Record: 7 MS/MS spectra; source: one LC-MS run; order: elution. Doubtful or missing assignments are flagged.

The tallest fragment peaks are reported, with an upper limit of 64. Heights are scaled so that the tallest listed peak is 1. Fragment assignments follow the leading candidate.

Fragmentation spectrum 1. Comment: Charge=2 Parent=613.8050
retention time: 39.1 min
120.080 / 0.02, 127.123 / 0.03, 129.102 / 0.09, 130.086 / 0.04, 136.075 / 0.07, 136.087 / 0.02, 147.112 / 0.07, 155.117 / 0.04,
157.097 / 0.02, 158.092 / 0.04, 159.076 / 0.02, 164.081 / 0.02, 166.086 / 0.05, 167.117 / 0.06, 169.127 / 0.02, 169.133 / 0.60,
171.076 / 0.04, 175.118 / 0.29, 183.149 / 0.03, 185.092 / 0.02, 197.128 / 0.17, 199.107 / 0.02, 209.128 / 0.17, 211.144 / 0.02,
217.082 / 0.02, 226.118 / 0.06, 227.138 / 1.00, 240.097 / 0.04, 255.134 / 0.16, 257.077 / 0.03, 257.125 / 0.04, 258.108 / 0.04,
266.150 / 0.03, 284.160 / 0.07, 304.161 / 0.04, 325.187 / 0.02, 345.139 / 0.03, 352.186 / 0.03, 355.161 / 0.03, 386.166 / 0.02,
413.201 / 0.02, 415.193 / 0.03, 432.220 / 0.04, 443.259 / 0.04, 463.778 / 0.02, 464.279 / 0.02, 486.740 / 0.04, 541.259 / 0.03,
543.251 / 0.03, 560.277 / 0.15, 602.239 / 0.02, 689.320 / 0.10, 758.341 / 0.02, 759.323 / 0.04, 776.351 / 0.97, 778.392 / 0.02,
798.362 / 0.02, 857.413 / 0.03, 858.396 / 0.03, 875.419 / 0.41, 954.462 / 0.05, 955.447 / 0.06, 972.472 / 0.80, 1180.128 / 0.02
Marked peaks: y1 175.118, y2 304.161, y3 432.220, y4 560.277, y5 689.320, y6 776.351, y7 875.419, y8 972.472, y8^2+ 486.740, b2 255.134, b3 352.186, y1-NH3 158.092, y3-NH3 415.193, y4-NH3 543.251, y6-H2O 758.341, y6-NH3 759.323, y7-H2O 857.413, y7-NH3 858.396, y8-H2O 954.462, y8-NH3 955.447, a2 227.138, internal PV-CO 169.133, internal LP-CO 183.149, internal PV 197.128, internal LP 211.144, internal SE 217.082, internal EQ-H2O 240.097, internal QQ 257.125, internal EQ 258.108, internal PVS-H2O 266.150, internal PVS 284.160, internal SEQ 345.139, internal EQQ 386.166, internal PVSE 413.201, internal PVSEQ 541.259
Plausible peptides:
  [Delta:H(2)C(2)]-DLPVSEQQER: 85%
PTMs: an acetaldehyde adduct on the N-terminus; Species: Homo sapiens

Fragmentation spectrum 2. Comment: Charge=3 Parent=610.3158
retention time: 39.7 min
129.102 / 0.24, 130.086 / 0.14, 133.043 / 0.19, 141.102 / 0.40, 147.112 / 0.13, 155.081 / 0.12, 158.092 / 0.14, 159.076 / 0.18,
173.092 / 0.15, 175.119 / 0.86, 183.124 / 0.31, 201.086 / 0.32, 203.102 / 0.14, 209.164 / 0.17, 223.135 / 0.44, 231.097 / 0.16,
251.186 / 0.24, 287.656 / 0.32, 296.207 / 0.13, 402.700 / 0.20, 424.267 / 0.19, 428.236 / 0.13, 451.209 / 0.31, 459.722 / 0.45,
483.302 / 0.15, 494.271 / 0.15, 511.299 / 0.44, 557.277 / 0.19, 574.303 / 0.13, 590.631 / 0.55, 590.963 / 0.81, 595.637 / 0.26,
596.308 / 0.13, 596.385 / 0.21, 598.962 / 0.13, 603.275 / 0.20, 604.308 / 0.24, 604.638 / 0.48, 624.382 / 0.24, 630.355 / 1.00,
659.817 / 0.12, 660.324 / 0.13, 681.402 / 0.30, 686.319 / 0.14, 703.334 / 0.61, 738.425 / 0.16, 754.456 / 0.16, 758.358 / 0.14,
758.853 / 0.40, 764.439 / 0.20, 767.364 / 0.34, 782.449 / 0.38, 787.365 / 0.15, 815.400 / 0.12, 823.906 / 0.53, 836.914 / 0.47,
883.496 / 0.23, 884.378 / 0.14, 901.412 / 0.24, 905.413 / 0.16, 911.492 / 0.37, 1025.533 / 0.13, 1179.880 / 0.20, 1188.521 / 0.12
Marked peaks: y1 175.119, y3^2+ 223.135, y4 574.303, y4^2+ 287.656, y6^2+ 402.700, y7^2+ 459.722, y10^2+ 603.275, y11^2+ 659.817, y12^2+ 703.334, y13^2+ 767.364, y14^2+ 823.906, b1 183.124, b2 296.207, b3 424.267, b4 511.299, b5 624.382, b6 681.402, b7 782.449, b8 911.492, b9 1025.533, y1-NH3 158.092, y3-NH3 428.236, y4-NH3 557.277, y5-NH3 686.319, y6-NH3 787.365, y7-NH3 901.412, y7-NH3^2+ 451.209, y10-NH3 1188.521, y13-H2O^2+ 758.358, y13-NH3^2+ 758.853, y14-NH3^2+ 815.400, b4-NH3 494.271, b7-H2O 764.439, a4 483.302, a5 596.385, a7 754.456, a8 883.496, precursor-H2O^3+ 604.308, precursor-NH3^3+ 604.638, internal GT 159.076, internal TE-CO 203.102, internal TE 231.097, y11^2+ 13C 660.324
Plausible peptides:
  [Delta:H(2)C(2)]-RLQSIGTENTEENRR: 80%

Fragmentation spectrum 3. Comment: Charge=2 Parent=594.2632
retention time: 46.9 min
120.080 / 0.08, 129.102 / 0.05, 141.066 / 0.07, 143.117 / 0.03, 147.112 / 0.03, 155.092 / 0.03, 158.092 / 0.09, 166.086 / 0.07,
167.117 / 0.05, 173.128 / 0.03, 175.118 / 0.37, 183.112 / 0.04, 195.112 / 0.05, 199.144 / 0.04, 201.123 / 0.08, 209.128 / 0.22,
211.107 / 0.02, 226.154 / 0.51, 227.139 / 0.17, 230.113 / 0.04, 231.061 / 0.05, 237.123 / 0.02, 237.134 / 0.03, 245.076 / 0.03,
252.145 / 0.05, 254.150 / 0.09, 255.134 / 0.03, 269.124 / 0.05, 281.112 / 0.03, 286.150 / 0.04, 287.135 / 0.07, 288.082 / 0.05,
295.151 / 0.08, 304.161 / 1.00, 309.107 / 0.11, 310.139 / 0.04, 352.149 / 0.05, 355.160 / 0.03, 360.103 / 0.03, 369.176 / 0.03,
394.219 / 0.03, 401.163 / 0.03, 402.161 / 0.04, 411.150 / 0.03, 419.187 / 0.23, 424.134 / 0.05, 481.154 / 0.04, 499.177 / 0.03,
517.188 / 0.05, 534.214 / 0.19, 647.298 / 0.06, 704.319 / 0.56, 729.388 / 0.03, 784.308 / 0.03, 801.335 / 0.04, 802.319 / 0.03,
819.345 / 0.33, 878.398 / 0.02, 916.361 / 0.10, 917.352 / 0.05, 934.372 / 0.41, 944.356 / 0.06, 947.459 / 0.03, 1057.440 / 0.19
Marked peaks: y1 175.118, y2 304.161, y3 419.187, y4 534.214, y5 647.298, y6 704.319, y7 819.345, y8 934.372, b1 141.066, b2 254.150, b3 369.176, y1-NH3 158.092, y2-H2O 286.150, y2-NH3 287.135, y3-NH3 402.161, y4-NH3 517.188, y7-H2O 801.335, y7-NH3 802.319, y8-H2O 916.361, y8-NH3 917.352, b2-NH3 237.123, b3-NH3 352.149, a2 226.154, internal DD 231.061, internal DE 245.076, internal DDG 288.082, internal DDE 360.103, internal LDDG 401.163
Plausible peptides:
  [Delta:H(2)C(2)]-NLDDGIDDER: 85%
PTMs: an acetaldehyde adduct on the N-terminus

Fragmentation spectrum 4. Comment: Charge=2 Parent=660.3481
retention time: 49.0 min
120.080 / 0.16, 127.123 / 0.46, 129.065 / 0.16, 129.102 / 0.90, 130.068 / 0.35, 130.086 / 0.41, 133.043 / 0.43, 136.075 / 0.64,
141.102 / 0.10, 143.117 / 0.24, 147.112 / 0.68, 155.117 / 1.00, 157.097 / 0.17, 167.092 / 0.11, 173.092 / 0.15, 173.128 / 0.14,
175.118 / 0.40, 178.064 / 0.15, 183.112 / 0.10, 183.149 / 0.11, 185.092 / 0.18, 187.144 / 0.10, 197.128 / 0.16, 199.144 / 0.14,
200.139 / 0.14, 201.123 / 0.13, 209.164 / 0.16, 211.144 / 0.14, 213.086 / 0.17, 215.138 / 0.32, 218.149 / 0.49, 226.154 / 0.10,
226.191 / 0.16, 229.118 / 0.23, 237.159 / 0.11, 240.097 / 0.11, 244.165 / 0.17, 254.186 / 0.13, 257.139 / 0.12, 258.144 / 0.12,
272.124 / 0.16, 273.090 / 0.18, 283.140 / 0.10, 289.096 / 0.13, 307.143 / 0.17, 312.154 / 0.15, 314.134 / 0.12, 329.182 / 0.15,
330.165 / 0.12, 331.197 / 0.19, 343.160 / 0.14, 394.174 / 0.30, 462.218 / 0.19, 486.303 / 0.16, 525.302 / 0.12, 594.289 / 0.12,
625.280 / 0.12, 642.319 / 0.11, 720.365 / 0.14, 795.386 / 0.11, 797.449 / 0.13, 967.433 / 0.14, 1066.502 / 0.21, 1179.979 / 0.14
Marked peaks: y1 147.112, y2 218.149, y4 462.218, y5 625.280, y7 795.386, y9 967.433, y10 1066.502, b1 155.117, b2 254.186, b5 525.302, y1-H2O 129.102, y1-NH3 130.086, y2-H2O 200.139, y2-NH3 201.123, y3-H2O 329.182, y3-NH3 330.165, b2-NH3 237.159, a1 127.123, a2 226.191, internal VGD 272.124, internal GDVA 343.160, Y immonium 136.075
Plausible peptides:
  [Delta:H(2)C(2)]-KVVGDVAYDEAK: 90%
PTMs: an acetaldehyde adduct on the N-terminus; Species: Homo sapiens

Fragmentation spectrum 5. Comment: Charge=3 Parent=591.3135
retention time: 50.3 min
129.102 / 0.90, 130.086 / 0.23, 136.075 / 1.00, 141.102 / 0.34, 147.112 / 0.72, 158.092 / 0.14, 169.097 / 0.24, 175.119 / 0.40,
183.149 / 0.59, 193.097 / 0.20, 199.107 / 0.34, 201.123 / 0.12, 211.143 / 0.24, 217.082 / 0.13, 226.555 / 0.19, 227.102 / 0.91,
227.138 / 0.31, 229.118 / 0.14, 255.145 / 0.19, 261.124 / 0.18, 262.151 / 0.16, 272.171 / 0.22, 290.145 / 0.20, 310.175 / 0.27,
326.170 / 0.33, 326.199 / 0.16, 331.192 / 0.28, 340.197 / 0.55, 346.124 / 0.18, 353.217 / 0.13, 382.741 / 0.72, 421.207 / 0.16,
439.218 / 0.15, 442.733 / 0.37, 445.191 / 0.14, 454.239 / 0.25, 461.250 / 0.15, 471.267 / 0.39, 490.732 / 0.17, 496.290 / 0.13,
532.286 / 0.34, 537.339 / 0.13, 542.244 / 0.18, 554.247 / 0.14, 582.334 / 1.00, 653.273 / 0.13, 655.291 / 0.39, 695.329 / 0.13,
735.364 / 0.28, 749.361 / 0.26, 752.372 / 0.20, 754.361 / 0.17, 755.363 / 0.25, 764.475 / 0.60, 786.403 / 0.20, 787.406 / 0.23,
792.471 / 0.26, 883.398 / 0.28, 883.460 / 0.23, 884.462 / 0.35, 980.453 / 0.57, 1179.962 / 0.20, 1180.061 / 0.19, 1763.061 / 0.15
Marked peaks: y1 147.112, y2 310.175, y3 439.218, y4 554.247, y5 655.291, y6 754.361, y7 883.398, y8 980.453, y8^2+ 490.732, b4 454.239, b5 582.334, b6^2+ 340.197, b7 792.471, y1-H2O 129.102, y1-NH3 130.086, y3-H2O 421.207, y14-H2O^2+ 786.403, b6-H2O^2+ 331.192, a7 764.475, internal PEV 326.170, internal TDE 346.124, internal EVTD 445.191, internal PEVTD 542.244, Y immonium 136.075
Plausible peptides:
  [Delta:H(2)C(2)]-RSPSKPLPEVTDEYK: 75%

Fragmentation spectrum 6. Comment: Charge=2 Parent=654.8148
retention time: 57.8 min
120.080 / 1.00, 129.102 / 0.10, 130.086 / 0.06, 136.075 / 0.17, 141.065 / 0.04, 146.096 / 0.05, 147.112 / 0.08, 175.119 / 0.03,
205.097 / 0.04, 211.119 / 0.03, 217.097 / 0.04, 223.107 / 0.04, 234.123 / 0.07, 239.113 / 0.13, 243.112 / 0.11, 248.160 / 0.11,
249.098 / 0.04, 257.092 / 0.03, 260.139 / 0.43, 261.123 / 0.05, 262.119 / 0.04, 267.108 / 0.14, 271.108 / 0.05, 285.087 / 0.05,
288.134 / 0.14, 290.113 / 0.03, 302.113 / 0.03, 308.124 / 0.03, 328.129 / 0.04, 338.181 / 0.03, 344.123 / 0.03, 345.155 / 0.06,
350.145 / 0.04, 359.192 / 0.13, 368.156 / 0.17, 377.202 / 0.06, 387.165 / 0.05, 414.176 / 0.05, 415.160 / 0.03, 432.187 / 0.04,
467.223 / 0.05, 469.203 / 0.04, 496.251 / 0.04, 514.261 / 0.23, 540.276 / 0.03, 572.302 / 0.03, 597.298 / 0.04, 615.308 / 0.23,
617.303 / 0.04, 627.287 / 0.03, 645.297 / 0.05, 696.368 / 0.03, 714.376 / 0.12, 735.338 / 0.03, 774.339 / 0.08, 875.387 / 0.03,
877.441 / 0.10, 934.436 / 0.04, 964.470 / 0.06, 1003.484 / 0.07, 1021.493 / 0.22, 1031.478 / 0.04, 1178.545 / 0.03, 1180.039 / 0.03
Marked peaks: y1 147.112, y2 248.160, y3 377.202, y4 514.261, y5 615.308, y6 714.376, y7 877.441, y8 964.470, y9 1021.493, b1 141.065, b2 288.134, b3 345.155, b4 432.187, y1-H2O 129.102, y1-NH3 130.086, y3-H2O 359.192, y4-H2O 496.251, y5-H2O 597.298, y6-H2O 696.368, y9-H2O 1003.484, b2-NH3 271.108, b3-NH3 328.129, b4-H2O 414.176, b4-NH3 415.160, a2 260.139, internal FG 205.097, internal TH-CO 211.119, internal TH 239.113, internal HE-H2O 249.098, internal HE 267.108, internal GSY-H2O 290.113, internal GSY 308.124, internal VTH 338.181, internal THE-H2O 350.145, internal THE 368.156, internal VTHE 467.223, internal THET 469.203, F immonium 120.080, Y immonium 136.075
Plausible peptides:
  [Delta:H(2)C(2)]-NFGSYVTHETK: 85%
PTMs: an acetaldehyde adduct on the N-terminus

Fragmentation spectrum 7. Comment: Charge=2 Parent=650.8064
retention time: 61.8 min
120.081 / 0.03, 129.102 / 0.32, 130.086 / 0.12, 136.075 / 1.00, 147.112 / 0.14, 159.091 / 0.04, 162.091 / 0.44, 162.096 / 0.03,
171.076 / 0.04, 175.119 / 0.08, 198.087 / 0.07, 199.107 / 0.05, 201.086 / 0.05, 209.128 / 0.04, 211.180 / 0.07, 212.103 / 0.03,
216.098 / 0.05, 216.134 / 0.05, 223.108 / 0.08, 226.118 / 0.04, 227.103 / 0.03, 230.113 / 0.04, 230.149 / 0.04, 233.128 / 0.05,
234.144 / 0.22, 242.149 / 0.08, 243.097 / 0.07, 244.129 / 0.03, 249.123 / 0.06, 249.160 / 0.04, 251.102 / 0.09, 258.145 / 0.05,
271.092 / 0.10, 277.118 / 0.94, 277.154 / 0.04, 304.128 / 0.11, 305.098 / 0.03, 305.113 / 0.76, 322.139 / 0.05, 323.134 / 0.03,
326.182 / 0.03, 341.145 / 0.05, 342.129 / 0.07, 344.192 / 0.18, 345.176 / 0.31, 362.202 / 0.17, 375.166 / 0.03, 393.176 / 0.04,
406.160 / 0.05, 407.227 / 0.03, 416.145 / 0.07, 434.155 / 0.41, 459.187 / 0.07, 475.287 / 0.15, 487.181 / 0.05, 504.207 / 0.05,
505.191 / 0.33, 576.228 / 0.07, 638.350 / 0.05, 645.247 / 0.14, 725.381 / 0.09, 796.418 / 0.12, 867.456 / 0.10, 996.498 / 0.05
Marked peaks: y1 147.112, y2 234.144, y3 362.202, y4 475.287, y5 638.350, y6 725.381, y7 796.418, y8 867.456, y9 996.498, b2 305.113, b3 434.155, b4 505.191, b5 576.228, y1-H2O 129.102, y1-NH3 130.086, y2-H2O 216.134, y3-H2O 344.192, y3-NH3 345.176, b3-H2O 416.145, b4-H2O 487.181, b6-H2O 645.247, a1 162.091, a2 277.118, a3 406.160, internal QS-H2O 198.087, internal EA 201.086, internal AAS-H2O 212.103, internal QS 216.098, internal SY-CO 223.108, internal AAS 230.113, internal IQ 242.149, internal YI-CO 249.160, internal SY 251.102, internal YI 277.154, internal ASY-H2O 304.128, internal ASY 322.139, internal AASY 393.176, Y immonium 136.075
Plausible peptides:
  [Delta:H(2)C(2)]-YDEAASYIQSK: 90%
PTMs: an acetaldehyde adduct on the N-terminus; Species: Homo sapiens

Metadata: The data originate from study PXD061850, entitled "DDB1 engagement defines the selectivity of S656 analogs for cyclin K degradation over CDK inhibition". Material from Homo sapiens was analysed. The proteins underwent trypsin digestion. Acquisition details: instrument Q Exactive HF, fragmentation HCD.